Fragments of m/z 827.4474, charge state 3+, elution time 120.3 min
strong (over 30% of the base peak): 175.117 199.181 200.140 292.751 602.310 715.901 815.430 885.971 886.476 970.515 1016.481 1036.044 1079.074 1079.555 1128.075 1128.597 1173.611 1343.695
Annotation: y1 = 175.117, y9 = 970.515, y13^2 = 715.901, y16^2 = 885.971, a2 = 199.181, y16^2 M+1 = 886.476
Best match: LLPSGLEPDQPLHLGVEGGPLWR
Confidence in the match: tentative, 60%
Neutral mass: 2479.320 Da

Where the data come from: Biological source: Mus musculus. The digestion used trypsin. Peptides were fragmented with HCD and the spectra were recorded on Orbitrap Exploris 480.